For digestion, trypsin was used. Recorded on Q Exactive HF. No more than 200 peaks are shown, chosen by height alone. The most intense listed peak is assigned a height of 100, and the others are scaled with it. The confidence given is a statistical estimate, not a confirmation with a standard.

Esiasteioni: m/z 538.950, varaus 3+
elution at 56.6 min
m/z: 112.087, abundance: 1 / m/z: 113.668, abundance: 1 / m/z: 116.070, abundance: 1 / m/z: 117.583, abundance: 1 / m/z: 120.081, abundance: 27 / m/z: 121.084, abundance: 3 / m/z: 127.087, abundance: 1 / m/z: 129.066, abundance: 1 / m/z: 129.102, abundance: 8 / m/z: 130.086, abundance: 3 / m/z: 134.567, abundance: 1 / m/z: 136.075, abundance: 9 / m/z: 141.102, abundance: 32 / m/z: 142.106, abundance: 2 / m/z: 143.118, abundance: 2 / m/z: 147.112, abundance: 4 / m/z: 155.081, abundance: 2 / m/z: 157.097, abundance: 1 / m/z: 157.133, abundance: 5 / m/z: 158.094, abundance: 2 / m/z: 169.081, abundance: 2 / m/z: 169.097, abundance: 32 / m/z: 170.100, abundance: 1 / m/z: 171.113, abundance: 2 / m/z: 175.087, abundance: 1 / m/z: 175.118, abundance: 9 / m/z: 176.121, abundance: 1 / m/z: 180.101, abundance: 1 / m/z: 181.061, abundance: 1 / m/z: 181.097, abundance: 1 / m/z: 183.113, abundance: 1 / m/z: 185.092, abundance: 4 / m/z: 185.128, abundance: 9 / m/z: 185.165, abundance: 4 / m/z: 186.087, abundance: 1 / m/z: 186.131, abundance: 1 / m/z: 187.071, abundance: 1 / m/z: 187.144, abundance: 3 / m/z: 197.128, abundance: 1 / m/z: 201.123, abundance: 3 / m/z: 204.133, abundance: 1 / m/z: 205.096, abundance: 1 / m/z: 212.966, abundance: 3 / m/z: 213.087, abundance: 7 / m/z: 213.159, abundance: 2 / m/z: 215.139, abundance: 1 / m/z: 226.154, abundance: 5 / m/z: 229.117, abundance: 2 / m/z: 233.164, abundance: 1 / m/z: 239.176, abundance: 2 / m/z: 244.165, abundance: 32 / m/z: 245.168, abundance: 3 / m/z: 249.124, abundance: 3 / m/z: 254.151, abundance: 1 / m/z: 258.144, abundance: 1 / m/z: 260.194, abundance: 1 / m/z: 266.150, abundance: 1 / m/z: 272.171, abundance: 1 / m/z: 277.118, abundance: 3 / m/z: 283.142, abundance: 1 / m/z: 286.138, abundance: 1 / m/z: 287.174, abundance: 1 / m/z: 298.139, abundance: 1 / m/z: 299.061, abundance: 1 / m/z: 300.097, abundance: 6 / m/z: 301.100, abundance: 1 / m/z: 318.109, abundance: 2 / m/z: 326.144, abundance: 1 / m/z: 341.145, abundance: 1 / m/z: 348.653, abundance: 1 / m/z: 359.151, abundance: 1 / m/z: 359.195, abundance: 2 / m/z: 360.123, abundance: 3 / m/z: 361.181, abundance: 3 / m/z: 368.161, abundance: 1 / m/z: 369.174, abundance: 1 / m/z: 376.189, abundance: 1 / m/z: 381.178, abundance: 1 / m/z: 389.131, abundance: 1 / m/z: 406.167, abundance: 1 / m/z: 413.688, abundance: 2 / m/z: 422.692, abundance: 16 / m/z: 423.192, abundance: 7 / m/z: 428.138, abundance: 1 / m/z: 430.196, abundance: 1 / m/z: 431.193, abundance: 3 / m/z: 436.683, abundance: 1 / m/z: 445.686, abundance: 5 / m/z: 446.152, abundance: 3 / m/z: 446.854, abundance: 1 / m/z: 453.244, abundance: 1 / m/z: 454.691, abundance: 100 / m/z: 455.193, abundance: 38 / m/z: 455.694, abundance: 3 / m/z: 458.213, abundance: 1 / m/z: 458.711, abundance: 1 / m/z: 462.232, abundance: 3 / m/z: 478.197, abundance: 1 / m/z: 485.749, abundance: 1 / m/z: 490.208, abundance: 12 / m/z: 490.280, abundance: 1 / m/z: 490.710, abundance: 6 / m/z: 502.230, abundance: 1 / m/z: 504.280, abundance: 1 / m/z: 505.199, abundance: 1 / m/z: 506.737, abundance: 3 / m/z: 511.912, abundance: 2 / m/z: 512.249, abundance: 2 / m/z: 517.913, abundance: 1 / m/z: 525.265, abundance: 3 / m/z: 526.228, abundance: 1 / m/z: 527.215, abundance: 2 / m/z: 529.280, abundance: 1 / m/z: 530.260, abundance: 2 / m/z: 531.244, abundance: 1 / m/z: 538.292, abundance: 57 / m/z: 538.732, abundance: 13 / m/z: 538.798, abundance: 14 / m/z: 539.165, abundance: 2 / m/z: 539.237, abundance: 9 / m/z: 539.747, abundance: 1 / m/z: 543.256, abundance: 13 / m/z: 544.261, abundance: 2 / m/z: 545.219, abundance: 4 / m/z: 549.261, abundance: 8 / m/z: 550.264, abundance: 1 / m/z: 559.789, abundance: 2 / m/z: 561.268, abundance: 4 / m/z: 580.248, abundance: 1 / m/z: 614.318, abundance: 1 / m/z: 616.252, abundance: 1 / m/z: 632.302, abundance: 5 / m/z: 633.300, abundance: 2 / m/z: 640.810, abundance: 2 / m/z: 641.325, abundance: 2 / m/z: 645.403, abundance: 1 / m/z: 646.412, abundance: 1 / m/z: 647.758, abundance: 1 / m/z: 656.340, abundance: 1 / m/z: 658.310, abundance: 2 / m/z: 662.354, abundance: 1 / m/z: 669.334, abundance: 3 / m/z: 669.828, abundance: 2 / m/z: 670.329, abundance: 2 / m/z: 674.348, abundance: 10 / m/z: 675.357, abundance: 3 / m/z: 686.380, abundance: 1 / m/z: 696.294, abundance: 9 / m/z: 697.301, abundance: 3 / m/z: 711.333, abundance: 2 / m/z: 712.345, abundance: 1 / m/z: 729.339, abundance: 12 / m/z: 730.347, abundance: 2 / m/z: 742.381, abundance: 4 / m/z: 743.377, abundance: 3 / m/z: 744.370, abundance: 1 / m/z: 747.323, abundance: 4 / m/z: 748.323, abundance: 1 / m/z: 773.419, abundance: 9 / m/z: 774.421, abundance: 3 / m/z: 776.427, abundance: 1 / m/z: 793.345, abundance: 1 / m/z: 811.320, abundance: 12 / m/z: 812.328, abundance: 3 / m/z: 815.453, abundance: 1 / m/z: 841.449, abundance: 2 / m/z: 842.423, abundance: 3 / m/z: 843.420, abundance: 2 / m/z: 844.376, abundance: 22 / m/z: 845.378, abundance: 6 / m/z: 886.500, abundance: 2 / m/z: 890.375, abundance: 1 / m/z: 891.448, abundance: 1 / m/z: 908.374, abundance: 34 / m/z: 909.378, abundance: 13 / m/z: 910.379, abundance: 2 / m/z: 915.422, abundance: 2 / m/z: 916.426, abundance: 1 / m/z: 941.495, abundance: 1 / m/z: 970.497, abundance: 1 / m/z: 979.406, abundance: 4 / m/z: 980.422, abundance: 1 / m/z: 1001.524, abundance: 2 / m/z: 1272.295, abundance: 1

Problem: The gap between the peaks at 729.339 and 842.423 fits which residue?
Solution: They sit 113.084 apart, and that matches leucine or isoleucine (L/I) (residue mass 113.084).

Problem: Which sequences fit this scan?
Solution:
1. IAVGSDADIVIW[Oxidation]DPK (90%)

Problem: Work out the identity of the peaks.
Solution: y1-18 129.102, y1-17 130.086, y1 147.112, a2 157.133, y3^2 180.101, b2 185.128, b2+i 186.131, y2-18 226.154, y2 244.165, y2+i 245.168, y3 359.195, int(SDAD) 389.131, int(IW[Oxidation]D) 431.193, b6-18 525.265, int(VIW[Oxidation]D) 530.260, y4-18 543.256, y4-18+i 544.261, y4 561.268, b7 614.318, y5-18 656.340, y5 674.348, y5+i 675.357, b8-18 711.333, b8 729.339, b8+i 730.347, y14-18^2 742.381, y6 773.419, y6+i 774.421, b9 842.423, b9+i 843.420, y7 886.500, b10 941.495, y8 1001.524

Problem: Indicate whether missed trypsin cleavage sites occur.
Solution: It has none.

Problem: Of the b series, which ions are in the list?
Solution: b2, b7, b8, b9 and b10.

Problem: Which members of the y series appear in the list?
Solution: y1, y2, y3, y4, y5, y6, y7 and y8.